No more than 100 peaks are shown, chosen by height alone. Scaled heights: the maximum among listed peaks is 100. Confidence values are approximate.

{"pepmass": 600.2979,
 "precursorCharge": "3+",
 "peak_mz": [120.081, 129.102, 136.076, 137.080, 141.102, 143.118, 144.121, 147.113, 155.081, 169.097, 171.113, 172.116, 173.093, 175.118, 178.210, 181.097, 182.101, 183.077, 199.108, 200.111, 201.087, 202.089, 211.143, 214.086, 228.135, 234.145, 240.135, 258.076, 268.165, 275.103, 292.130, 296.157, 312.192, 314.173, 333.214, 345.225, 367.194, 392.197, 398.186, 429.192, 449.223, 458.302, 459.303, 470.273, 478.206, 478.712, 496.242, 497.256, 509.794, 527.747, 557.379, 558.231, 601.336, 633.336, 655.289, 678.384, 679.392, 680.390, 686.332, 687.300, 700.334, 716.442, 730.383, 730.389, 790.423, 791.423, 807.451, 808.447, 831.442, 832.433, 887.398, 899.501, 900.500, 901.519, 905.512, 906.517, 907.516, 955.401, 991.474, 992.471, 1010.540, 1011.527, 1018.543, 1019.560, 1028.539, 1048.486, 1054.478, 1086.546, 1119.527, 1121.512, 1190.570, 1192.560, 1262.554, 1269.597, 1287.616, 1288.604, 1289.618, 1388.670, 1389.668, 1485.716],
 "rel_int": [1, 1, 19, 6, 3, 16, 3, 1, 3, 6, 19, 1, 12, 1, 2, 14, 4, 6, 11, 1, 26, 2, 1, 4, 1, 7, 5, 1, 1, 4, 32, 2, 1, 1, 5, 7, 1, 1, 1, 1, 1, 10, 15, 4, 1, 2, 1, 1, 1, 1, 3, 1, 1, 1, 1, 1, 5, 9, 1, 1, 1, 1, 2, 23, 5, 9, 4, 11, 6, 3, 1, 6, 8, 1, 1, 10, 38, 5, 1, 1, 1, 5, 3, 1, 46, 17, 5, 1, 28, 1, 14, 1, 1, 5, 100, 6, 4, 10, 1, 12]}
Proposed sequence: EALPTPAAGC[+57.0215]TPYHVSK (prob. 99%)
Modified residues: carbamidomethylation on C10 | Monoisotopic mass: 1797.8720 Da | Error: -0.1 ppm | Explained intensity: 54% | Bonds covered: 15 of 16 | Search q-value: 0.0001 | Organism: Trichoplusia ni | Neutral mass: 1797.872 Da
Annotation: 129.102 -> y1-H2O+ | 136.076 -> imm Y | 141.102 -> internal-PA-CO | 147.113 -> y1+ | 169.097 -> internal-PA | 171.113 -> internal-PT-CO | 172.116 -> internal-PT-CO M+1 | 173.093 -> a2+ | 181.097 -> internal-PT-H2O | 182.101 -> internal-PT-H2O M+1 | 183.077 -> b2-H2O+ | 199.108 -> internal-PT | 200.111 -> internal-PT M+1 | 201.087 -> b2+ | 202.089 -> b2+ M+1 | 211.143 -> internal-LP | 234.145 -> y2+ | 240.135 -> internal-PAA | 296.157 -> b3-H2O+ | 312.192 -> internal-LPT | 314.173 -> b3+ | 333.214 -> y3+ | 398.186 -> internal-PYH | 470.273 -> y4+ | 496.242 -> y8++ | 558.231 -> internal-PAAGC[+57.0215]T | 633.336 -> y5+ | 730.389 -> y6+ | 831.442 -> y7+ | 991.474 -> y8+ | 992.471 -> y8+ M+1 | 1048.486 -> y9+ | 1119.527 -> y10+ | 1190.570 -> y11+ | 1269.597 -> y12-H2O+ | 1287.616 -> y12+ | 1388.670 -> y13+ | 1389.668 -> y13+ M+1 | 1485.716 -> y14+

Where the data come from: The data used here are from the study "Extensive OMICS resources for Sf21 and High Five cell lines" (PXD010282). Organisms in this study: Spodoptera frugiperda and Trichoplusia ni. The protease here was trypsin. The peak lists were processed by MaxQuant, which moves fragments of known charge to their 1+ m/z.